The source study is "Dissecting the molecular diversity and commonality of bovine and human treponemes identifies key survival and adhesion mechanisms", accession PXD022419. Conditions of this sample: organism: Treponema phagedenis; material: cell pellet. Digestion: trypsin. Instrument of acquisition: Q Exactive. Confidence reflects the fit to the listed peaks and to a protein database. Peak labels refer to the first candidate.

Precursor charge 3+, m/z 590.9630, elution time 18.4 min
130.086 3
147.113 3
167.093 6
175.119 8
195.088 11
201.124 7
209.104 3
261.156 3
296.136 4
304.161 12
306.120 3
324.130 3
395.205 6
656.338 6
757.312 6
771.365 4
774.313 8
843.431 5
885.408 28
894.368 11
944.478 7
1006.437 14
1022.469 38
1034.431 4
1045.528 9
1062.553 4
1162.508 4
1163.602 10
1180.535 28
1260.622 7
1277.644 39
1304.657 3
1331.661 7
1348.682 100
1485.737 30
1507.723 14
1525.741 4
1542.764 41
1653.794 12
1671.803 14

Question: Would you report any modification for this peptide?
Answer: No, none.

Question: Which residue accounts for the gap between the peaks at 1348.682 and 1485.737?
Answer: The two peaks differ by 137.055; this matches histidine (H), residue mass 137.059.

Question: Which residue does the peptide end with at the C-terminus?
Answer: That is arginine (R).

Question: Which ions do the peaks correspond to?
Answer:
167.093  internal GH-CO
175.119  y1+
195.088  internal GH
201.124  a2+
209.104  internal HA
304.161  y2+
306.120  internal EGH-H2O
324.130  internal EGH
843.431  y7-NH3+
944.478  y8-NH3+
1045.528  y9-NH3+
1062.553  y9+
1163.602  y10+
1260.622  y11-NH3+
1277.644  y11+
1331.661  y12-NH3+
1348.682  y12+
1485.737  y13+
1525.741  y14-NH3+
1542.764  y14+
1653.794  y15-H2O+
1671.803  y15+

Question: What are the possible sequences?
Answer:
1. VEGHANTTTGTLREER - high

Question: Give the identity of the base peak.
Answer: m/z 1348.682 is identified as y12+, representing the last 12 residues (ANTTTGTLREER), charge 1+.